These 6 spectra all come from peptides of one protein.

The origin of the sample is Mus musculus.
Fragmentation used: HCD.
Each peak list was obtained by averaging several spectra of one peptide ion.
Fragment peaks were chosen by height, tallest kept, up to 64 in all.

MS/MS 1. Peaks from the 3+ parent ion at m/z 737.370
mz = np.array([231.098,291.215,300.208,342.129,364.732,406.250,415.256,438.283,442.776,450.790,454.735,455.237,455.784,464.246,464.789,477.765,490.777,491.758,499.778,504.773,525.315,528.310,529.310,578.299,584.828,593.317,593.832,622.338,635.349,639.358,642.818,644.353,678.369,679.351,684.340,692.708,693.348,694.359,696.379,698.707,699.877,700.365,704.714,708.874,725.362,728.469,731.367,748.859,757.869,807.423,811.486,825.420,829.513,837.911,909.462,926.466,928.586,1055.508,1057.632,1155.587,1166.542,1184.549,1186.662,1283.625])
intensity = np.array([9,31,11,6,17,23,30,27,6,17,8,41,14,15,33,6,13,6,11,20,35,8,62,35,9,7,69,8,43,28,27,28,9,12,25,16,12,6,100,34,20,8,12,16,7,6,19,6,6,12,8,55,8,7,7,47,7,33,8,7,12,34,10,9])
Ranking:
1. [iTRAQ4plex]-K[iTRAQ4plex]LS[Phospho]ETVEETEGNSFK[iTRAQ4plex] 0.98
Assigned peaks: 291.215 y1 +K[iTRAQ4plex]; 438.283 y2 +F; 525.315 y3 +S; 639.358 y4 +N; 696.379 y5 +G; 825.420 y6 +E; 926.466 y7 +T; 1055.508 y8 +E; 1184.549 y9 +E; 1283.625 y10 +V; 464.246 b5^2; 1155.587 b7 +VE; 578.299 b7^2; 642.818 b8^2 +E; 693.348 b9^2 +T; 757.869 b10^2 +E; 622.338 y4-NH3; 678.369 y5-H2O; 679.351 y5-NH3; 454.735 y7-H2O^2; 1166.542 y9-H2O; 300.208 b3-H3PO4^2; 364.732 b4-H3PO4^2; 829.513 b5-H3PO4; 909.462 b5-H2O; 415.256 b5-H3PO4^2; 455.237 b5-H2O^2; 464.789 b6-H3PO4^2; 504.773 b6-H2O^2; 529.310 b7-H3PO4^2; 1186.662 b8-H3PO4; 593.832 b8-H3PO4^2; 644.353 b9-H3PO4^2; 684.340 b9-H2O^2; 708.874 b10-H3PO4^2; 748.859 b10-H2O^2; 704.714 precursor-H3PO4^3; 731.367 precursor-H2O^3; 231.098 int. ET

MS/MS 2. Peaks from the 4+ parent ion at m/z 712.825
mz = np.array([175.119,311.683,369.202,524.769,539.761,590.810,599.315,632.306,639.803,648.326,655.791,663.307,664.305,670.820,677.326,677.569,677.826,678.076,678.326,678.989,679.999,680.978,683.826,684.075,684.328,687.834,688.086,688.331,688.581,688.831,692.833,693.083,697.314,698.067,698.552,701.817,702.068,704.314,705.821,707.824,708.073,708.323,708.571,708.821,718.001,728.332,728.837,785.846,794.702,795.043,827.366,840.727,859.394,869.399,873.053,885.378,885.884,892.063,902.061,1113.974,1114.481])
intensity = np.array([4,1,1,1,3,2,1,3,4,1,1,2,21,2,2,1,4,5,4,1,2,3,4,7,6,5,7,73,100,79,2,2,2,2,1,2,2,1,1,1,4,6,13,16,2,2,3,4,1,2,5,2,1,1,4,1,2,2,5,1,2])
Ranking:
1. [iTRAQ4plex]-SHPRPAEEYEDDAERRS[Phospho]PTPER 0.95
2. [iTRAQ4plex]-SHPRPAEEYEDDAERRSPT[Phospho]PER 0.05
These differ only in where the modification sits.
Assigned peaks (first sequence): 175.119 y1 +R; 599.315 y5; 539.761 y8^2 +RRS[Phospho]; 639.803 y10^2 +AE; 697.314 y11^2 +D; 1113.974 y18^2; 827.366 y20^3 +PR; 873.053 y21^3 +H; 369.202 b2 +[iTRAQ4plex]-SH; 311.683 b4^2 +PR; 524.769 b8^2; 670.820 b10^2 +YE; 728.332 b11^2 +D; 785.846 b12^2 +D; 885.884 b14^2 +AE; 892.063 b21^3; 590.810 y10-H3PO4^2; 648.326 y11-H3PO4^2; 688.331 precursor-H3PO4^4; 708.323 precursor-H2O^4; 708.571 precursor-NH3^4; 688.581 precursor-H3PO4^4+i; 688.831 precursor-H3PO4^4+2i; 708.821 precursor-NH3^4+i; 728.837 b11^2+i; 1114.481 y18^2+i

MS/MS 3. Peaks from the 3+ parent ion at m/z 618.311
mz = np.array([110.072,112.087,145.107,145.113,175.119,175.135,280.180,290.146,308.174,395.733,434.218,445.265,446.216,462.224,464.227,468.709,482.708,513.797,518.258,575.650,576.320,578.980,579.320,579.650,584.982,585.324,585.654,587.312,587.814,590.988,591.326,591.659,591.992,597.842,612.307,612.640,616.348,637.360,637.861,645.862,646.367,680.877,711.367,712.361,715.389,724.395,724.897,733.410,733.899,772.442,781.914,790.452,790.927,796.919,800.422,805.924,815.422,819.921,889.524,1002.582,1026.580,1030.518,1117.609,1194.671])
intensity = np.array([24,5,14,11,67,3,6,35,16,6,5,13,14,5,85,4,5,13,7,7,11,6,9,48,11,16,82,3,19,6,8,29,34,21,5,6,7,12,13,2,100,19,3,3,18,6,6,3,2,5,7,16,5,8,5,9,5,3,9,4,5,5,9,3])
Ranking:
1. [iTRAQ4plex]-YSS[Phospho]PPAHVK[iTRAQ4plex]VEDR 0.98
Assigned peaks: 175.119 y1 +R; 290.146 y2 +D; 518.258 y4 +VE; 790.452 y5 +K[iTRAQ4plex]; 395.733 y5^2; 889.524 y6 +V; 445.265 y6^2; 1026.580 y7 +H; 513.797 y7^2; 1194.671 y9 +PA; 597.842 y9^2; 646.367 y10^2 +P; 308.174 b1 +[iTRAQ4plex]-Y; 482.708 b7^2; 772.442 y5-H2O; 637.360 y10-H2O^2; 637.861 y10-NH3^2; 680.877 y11-H3PO4^2; 724.395 y12-H3PO4^2; 464.227 b3-H3PO4; 733.410 b11-H3PO4^2; 790.927 b12-H3PO4^2; 280.180 a1; 585.654 precursor-H3PO4^3; 612.307 precursor-H2O^3; 612.640 precursor-NH3^3; 616.348 int. K[iTRAQ4plex]VED; 110.072 imm(H); 112.087 imm(R-NH3); 145.107 whole tag; 724.897 y12-H3PO4^2+i

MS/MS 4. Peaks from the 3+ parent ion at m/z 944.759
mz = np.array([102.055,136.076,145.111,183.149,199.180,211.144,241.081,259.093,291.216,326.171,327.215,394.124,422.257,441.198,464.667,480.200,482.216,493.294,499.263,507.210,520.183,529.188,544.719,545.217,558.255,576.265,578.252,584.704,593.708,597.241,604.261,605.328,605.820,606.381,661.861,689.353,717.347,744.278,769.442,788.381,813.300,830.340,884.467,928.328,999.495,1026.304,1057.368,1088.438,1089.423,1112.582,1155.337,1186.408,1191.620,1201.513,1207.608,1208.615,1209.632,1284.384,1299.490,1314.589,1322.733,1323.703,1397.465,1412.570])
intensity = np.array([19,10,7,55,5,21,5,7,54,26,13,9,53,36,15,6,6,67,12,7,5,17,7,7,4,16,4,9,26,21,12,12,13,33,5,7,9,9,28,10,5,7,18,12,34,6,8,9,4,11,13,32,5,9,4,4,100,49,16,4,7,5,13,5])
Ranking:
1. [iTRAQ4plex]-S[Phospho]LGDM[Oxidation]S[Phospho]DEELLLPIDDYLAMK[iTRAQ4plex] 0.99
Assigned peaks: 291.216 y1 +K[iTRAQ4plex]; 422.257 y2 +M; 493.294 y3 +A; 606.381 y4 +L; 769.442 y5 +Y; 884.467 y6 +D; 999.495 y7 +D; 1112.582 y8 +I; 1209.632 y9 +P; 605.328 y9^2; 1322.733 y10 +L; 661.861 y10^2; 482.216 b3 +[iTRAQ4plex]-S[Phospho]LG; 597.241 b4 +D; 744.278 b5 +M[Oxidation]; 1026.304 b7 +S[Phospho]D; 1155.337 b8 +E; 1284.384 b9 +E; 1397.465 b10 +L; 1191.620 y9-H2O; 327.215 b2-H3PO4; 499.263 b4-H3PO4; 813.300 b6-H3PO4; 928.328 b7-H3PO4; 1057.368 b8-H3PO4; 1186.408 b9-H3PO4; 1299.490 b10-H3PO4; 1412.570 b11-H3PO4; 183.149 int. LP-CO; 211.144 int. LP; 241.081 int. EE-H2O; 259.093 int. EE; 326.171 int. PID; 394.124 int. DDY; 441.198 int. PIDD; 507.210 int. IDDY; 604.261 int. PIDDY; 717.347 int. PIDDYL; 102.055 imm(E); 136.076 imm(Y); 145.111 whole tag; 605.820 y9^2+i

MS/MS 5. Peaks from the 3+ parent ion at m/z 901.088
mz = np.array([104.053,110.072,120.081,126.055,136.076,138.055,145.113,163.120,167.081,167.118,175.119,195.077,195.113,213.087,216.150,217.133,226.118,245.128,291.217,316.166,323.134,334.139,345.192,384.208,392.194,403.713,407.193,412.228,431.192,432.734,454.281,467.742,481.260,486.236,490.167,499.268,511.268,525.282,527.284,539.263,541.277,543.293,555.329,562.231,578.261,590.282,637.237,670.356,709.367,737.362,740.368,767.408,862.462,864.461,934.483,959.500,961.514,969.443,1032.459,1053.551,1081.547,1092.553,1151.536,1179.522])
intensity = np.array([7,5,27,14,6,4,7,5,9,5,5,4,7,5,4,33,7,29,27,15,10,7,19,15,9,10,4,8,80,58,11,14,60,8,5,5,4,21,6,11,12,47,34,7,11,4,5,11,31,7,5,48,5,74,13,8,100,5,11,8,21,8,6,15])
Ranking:
1. [iTRAQ4plex]-AEPTPS[Phospho]PQFPFADMPPPDTYK[iTRAQ4plex] 0.98
Assigned peaks: 291.217 y1 +K[iTRAQ4plex]; 454.281 y2 +Y; 555.329 y3 +T; 670.356 y4 +D; 767.408 y5 +P; 384.208 y5^2; 864.461 y6 +P; 432.734 y6^2; 961.514 y7 +P; 481.260 y7^2; 1092.553 y8 +M; 216.150 b1 +[iTRAQ4plex]-A; 345.192 b2 +E; 543.293 b4 +PT; 1032.459 b8; 1179.522 b9 +F; 525.282 b4-H2O; 709.367 b6-H3PO4; 934.483 b8-H3PO4; 1081.547 b9-H3PO4; 1151.536 a9; 167.118 int. PP-CO; 195.113 int. PP; 213.087 int. PD; 217.133 int. FP-CO; 226.118 int. PQ; 245.128 int. FP; 316.166 int. PFA; 334.139 int. FAD; 392.194 int. FPF; 407.193 int. PPPD; 431.192 int. PFAD; 490.167 int. PS[Phospho]PQ; 562.231 int. PFADM; 637.237 int. PS[Phospho]PQF; 104.053 imm(M); 120.081 imm(F); 136.076 imm(Y); 145.113 whole tag

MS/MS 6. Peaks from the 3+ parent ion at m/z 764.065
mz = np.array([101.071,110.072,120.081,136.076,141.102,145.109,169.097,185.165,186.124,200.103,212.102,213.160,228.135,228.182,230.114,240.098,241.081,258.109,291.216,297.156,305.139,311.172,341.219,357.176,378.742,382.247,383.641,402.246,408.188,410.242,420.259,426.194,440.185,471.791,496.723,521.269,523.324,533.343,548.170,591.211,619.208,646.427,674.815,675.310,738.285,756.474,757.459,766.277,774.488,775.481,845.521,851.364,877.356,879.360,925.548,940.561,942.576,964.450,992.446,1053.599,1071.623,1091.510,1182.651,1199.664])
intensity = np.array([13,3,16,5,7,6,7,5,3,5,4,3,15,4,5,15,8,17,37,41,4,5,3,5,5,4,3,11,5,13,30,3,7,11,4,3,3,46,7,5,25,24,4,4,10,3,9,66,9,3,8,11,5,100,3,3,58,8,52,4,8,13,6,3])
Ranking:
1. [iTRAQ4plex]-C[Carbamidomethyl]Y[Phospho]AFLLVQEPAQIIEK[iTRAQ4plex] 0.99
Assigned peaks: 291.216 y1 +K[iTRAQ4plex]; 420.259 y2 +E; 533.343 y3 +I; 646.427 y4 +I; 774.488 y5 +Q; 845.521 y6 +A; 942.576 y7 +P; 471.791 y7^2; 1071.623 y8 +E; 305.139 b1 +[iTRAQ4plex]-C[Carbamidomethyl]; 548.170 b2 +Y[Phospho]; 619.208 b3 +A; 766.277 b4 +F; 879.360 b5 +L; 992.446 b6 +L; 1091.510 b7 +V; 402.246 y2-H2O; 756.474 y5-H2O; 757.459 y5-NH3; 378.742 y5-H2O^2; 925.548 y7-NH3; 1053.599 y8-H2O; 1182.651 y9-NH3; 591.211 a3; 738.285 a4; 851.364 a5; 964.450 a6; 141.102 int. PA-CO; 169.097 int. PA; 185.165 int. LV-CO; 200.103 int. AQ; 213.160 int. LV; 228.135 int. VQ; 230.114 int. QE-CO; 240.098 int. QE-H2O; 258.109 int. QE; 297.156 int. PAQ; 341.219 int. LVQ; 357.176 int. VQE; 410.242 int. PAQI; 426.194 int. QEPA; 523.324 int. PAQII; 101.071 imm(Q); 120.081 imm(F); 136.076 imm(Y); 145.109 whole tag; 775.481 y5+i

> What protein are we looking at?
Titin (Ttn, A2ASS6).